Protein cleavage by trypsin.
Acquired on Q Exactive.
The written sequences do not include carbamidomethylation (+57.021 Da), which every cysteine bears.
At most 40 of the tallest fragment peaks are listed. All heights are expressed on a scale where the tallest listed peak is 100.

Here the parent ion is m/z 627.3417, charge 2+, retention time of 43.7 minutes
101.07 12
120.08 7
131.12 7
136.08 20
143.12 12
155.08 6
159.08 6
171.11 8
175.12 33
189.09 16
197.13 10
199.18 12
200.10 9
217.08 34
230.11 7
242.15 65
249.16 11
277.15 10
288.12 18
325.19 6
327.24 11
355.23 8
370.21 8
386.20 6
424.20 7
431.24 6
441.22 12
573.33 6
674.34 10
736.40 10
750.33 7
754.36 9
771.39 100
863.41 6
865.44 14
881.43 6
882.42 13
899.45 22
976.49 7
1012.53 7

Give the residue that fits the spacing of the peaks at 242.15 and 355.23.
The residue mass of leucine or isoleucine (L/I) is 113.08, which matches the gap of 113.08.

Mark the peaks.
175.12 (y1); 431.24 (y3); 674.34 (y5); 771.39 (y6); 386.20 (y6^2+); 899.45 (y7); 1012.53 (y8); 242.15 (b3); 355.23 (b4); 754.36 (y6-NH3); 882.42 (y7-NH3); 101.07 (a2); 327.24 (a4); 143.12 (int(GL-CO)); 155.08 (int(PG)); 171.11 (int(GL))

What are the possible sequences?
AGLIQPGWQQR (confident, 99%)